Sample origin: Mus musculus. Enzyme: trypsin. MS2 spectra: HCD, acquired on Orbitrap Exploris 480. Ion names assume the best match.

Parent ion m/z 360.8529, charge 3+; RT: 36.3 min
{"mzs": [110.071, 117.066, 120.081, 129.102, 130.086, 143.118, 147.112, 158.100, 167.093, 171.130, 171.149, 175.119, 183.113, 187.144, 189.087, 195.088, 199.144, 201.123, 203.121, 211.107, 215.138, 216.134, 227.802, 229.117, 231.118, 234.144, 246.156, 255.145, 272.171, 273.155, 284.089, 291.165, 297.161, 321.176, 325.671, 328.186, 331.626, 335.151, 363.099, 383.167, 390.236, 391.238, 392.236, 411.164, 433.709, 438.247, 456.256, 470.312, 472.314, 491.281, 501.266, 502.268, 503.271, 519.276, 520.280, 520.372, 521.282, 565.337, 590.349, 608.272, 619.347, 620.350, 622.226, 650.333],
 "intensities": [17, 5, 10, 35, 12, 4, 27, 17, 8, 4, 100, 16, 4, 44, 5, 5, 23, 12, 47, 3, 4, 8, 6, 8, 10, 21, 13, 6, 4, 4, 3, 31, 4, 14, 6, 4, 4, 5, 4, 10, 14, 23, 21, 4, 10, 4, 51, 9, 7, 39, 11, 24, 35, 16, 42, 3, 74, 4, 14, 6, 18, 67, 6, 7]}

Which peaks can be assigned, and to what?
y_1 +R (175.119); y_2 +P (272.171); y_4 +PS (456.256); y_5(2+) +H (297.161); y_6 +G (650.333); y_6(2+) (325.671); y_8(2+) +SE (433.709); b_2 +TI (215.138); y_2-17 (255.145); y_4-18 (438.247); a_2 (187.144); imm(H) (110.071)

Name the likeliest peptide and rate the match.
TISEGHPSPR
How sure: secure